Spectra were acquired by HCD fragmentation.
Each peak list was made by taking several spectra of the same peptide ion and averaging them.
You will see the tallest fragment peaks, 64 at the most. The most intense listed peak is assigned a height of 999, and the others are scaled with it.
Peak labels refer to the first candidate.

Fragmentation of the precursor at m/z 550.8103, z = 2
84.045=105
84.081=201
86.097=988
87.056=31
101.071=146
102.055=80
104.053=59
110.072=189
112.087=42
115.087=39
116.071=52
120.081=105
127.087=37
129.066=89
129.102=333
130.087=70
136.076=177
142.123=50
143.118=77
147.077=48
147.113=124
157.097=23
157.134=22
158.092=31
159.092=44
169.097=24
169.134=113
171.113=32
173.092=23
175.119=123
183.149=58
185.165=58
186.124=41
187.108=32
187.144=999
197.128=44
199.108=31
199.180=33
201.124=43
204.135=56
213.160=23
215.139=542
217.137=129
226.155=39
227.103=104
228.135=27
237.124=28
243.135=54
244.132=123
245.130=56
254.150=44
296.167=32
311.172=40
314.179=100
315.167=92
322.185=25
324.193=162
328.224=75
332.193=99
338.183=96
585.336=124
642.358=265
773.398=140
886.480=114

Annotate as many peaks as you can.
147.11 y1 +K | 204.14 y2 +G | 332.19 y3 +Q | 585.34 y6 +PGV | 642.36 y7 +G | 773.40 y8 +M | 886.48 y9 +I | 215.14 b2 +TI | 328.22 b3 +I | 129.10 y1-H2O | 130.09 y1-NH3 | 186.12 y2-H2O | 187.11 y2-NH3 | 314.18 y3-H2O | 315.17 y3-NH3 | 197.13 b2-H2O | 187.14 a2 | 157.10 internal GV | 217.14 internal IM-CO | 228.14 internal VQ | 245.13 internal IM | 254.15 internal PGV | 311.17 internal GPGV | 84.05 imm(Q-NH3) | 84.08 imm(K-NH3) | 86.10 imm(L/I) | 101.07 imm(Q) | 104.05 imm(M)

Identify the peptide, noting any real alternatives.
* TIIMGPGVQGK | 0.99

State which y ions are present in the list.
y1, y2, y3, y6, y7, y8 and y9.

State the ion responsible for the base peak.
For m/z 187.144, the assignment is a2: the first 2 residues (TI), charge 1+, minus CO.